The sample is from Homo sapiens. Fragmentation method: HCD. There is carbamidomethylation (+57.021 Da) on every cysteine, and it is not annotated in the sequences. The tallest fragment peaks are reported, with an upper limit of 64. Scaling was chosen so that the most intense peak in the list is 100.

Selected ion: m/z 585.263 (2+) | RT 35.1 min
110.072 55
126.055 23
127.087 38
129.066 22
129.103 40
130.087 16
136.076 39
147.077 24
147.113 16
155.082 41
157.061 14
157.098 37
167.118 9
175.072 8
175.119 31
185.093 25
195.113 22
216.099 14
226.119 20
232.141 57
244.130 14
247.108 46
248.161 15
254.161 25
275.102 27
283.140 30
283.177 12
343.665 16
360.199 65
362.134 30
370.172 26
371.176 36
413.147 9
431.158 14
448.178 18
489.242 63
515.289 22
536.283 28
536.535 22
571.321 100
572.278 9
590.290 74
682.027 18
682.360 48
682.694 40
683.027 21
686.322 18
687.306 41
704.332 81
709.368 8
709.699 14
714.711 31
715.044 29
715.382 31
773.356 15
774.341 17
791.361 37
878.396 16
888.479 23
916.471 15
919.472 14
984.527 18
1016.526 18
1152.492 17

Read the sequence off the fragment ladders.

Given a precursor m/z of 585.263 and a charge of 2+, the neutral mass equals 1168.511 Da.

y-ion series, C-terminus onward, starting at 19.018 (water plus a proton):
y1 175.119: +156.101 = R
y2 232.141: +57.022 = G
y3 360.199: +128.058 = Q
y4 489.242: +129.043 = a mass that would fit E
y5 590.290: +101.048 = T
y6 704.332: +114.042 = N
y7 791.361: +87.029 = S
y8 878.396: +87.035 = S
Subtracting the last y ion from MH+: 291.12 = a gap that could be Q + Y

So far the sequence reads <gap 291.12>SSNT<gap 129.043>QGR, with masses in place of the unread parts.

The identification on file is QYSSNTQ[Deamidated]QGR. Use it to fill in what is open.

291.12 = QY (calculated 291.122)
129.043 = Q[Deamidated] (calculated 129.043)
Calculated mass 1168.511 Da; observed 1168.511 Da.

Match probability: 90%
Competing matches: QYSSNTQQ[Deamidated]GR - 10%
Peaks accounted for, assuming the first: 175.12 y1, 232.14 y2, 360.20 y3, 489.24 y4, 590.29 y5, 704.33 y6, 791.36 y7, 878.40 y8, 572.28 y5-H2O, 686.32 y6-H2O, 687.31 y6-NH3, 343.67 y6-H2O++, 773.36 y7-H2O, 774.34 y7-NH3, 275.10 b2-NH3, 362.13 b3-NH3, 448.18 b4-H2O, 136.08 Y immonium